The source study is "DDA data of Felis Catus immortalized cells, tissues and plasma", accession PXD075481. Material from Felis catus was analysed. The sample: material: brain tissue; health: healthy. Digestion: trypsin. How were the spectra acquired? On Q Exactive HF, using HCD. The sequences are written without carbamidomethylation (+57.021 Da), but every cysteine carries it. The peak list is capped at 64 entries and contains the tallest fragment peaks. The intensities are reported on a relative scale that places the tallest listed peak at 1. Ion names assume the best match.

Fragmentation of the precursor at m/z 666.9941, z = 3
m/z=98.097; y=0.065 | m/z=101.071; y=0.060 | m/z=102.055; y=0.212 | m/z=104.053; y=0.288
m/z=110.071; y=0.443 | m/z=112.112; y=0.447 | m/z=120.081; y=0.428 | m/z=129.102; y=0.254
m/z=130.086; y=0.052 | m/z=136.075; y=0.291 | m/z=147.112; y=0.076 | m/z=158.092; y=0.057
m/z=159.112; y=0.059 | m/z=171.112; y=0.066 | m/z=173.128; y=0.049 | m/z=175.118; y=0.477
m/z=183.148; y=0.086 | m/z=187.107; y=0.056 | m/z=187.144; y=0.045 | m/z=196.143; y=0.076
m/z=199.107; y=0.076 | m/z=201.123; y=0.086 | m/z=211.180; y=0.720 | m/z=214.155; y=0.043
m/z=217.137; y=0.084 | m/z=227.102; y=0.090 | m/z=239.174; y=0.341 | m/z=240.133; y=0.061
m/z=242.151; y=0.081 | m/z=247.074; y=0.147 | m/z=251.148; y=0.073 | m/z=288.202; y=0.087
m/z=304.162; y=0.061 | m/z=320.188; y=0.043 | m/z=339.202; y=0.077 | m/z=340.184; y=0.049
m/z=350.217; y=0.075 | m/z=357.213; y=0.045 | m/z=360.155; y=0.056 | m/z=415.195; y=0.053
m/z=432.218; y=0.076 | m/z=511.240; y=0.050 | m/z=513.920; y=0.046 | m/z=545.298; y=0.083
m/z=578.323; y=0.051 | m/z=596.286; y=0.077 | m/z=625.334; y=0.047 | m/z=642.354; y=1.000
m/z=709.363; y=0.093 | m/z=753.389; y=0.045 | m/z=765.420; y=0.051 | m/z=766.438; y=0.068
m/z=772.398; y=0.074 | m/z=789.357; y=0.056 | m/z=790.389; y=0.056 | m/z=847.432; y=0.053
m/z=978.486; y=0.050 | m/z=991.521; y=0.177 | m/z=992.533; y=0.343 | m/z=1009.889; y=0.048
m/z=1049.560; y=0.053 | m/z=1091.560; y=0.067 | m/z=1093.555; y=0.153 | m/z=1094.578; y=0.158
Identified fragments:
175.118	y1
304.162	y2
432.218	y3
545.298	y4
642.354	y5
247.074	b2
360.155	b3
596.286	b5
709.363	b6
158.092	y1-NH3
415.195	y3-NH3
625.334	y5-NH3
753.389	y6-H2O
339.202	int(PLQ)
340.184	int(EPL)
350.217	int(IVH)
101.071	Q immonium
102.055	E immonium
104.053	M immonium
110.071	H immonium
Top candidate: MDIVHLMEASTEPLQER [firm]
Modified residues: none; Molecular formula: C84H139N23O29S2; Precursor error: +2.7 ppm; Matched intensity: 39%; Bonds covered: 9 of 16; Protein's organism: Felis catus; Measured neutral mass: 1997.960 Da